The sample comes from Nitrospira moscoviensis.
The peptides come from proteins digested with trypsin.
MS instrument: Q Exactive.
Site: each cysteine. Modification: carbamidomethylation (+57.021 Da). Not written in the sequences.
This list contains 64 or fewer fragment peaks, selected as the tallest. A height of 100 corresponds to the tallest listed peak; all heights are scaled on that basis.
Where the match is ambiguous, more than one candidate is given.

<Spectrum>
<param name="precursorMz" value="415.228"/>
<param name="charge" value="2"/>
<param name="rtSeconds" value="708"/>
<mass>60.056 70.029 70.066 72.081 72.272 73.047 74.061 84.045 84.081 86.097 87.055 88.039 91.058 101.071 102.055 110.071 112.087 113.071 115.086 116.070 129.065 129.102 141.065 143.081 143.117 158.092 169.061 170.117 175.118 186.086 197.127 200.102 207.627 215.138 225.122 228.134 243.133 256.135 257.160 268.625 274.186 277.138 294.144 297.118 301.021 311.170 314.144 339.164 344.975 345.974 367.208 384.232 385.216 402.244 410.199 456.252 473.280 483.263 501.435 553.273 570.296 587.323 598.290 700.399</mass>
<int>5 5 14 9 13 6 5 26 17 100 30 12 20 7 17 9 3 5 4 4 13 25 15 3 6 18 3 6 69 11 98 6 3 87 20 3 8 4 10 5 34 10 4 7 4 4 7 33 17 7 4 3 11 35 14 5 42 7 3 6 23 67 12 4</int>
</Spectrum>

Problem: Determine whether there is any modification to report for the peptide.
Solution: The answer is no.

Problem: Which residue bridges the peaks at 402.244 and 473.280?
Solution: The gap equals 71.036 and corresponds to alanine (A), which has a residue mass of 71.037.

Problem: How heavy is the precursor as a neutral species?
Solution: That works out to 828.441 Da: (m/z − 1.00728) × 2.

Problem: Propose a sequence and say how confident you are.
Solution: ELNAQVR
How sure: 99%

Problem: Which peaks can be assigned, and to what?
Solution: {"imm(L/I)": 86.097, "a2": 215.138, "y1": 175.118, "y5": 587.323, "y4": 473.280, "y3": 402.244, "y2": 274.186, "b3-18": 339.164, "imm(N)": 87.055, "imm(E-18)": 84.045, "y5-17": 570.296, "b2-18": 225.122, "y1-17": 158.092, "a1": 102.055, "b4-18": 410.199, "y3-17": 385.216, "internal-NA": 186.086, "y2-17": 257.160, "imm(V)": 72.081, "b2": 243.133, "internal-NAQ": 314.144, "imm(Q)": 101.071, "internal-AQ": 200.102, "y4-17": 456.252, "y6": 700.399, "internal-LN": 228.134, "y3-18": 384.232, "imm(R-17)": 112.087}

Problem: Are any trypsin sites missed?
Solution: The peptide contains none.

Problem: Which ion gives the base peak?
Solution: The peak at m/z 86.097 is imm(L/I): the immonium ion of leucine or isoleucine.